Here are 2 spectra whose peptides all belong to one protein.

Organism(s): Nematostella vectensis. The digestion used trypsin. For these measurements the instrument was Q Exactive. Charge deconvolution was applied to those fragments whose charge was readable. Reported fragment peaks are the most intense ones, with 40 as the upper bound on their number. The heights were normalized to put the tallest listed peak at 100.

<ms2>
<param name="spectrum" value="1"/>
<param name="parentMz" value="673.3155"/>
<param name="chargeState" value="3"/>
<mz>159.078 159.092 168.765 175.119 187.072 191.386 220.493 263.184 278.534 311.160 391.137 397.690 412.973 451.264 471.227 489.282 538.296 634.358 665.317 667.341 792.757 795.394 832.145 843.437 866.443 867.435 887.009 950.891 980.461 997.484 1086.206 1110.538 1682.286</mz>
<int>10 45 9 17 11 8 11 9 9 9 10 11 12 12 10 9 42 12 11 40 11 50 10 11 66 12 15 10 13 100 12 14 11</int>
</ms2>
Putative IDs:
1. DAYTAEAWIMAQESYLR, probability 99%
Matched peaks:
a2: 159.078
imm W: 159.092
y1: 175.119
b2: 187.072
y3: 451.264
y4: 538.296
y5: 667.341
y6: 795.394
y7: 866.443
y8-NH3: 980.461
y8: 997.484

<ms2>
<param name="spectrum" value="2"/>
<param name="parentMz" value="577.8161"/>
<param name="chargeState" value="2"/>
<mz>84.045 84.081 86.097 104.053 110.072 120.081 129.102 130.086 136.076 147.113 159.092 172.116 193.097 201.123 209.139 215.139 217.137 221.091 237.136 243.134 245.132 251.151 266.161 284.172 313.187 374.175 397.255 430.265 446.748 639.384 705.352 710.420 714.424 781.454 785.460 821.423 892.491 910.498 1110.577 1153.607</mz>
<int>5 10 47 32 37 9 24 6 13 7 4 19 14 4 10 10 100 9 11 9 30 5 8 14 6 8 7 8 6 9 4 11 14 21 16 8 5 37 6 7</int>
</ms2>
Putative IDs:
1. MLEAALELHK, probability 99%
Matched peaks:
imm E-H2O: 84.045
imm K-NH3: 84.081
imm L/I: 86.097
imm M: 104.053
imm H: 110.072
y1-H2O: 129.102
y1-NH3: 130.086
y1: 147.113
LE-CO internal: 215.139
a2: 217.137
LE internal: 243.134
b2: 245.132
LH internal: 251.151
y2-H2O: 266.161
y2: 284.172
b3: 374.175
y3: 397.255
y8-H2O++: 446.748
y5: 639.384
y6: 710.420
y7: 781.454
y8-H2O: 892.491
y8: 910.498

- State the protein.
  Spectrin beta chain (NEMVEDRAFT_v1g165235, A7S1C0).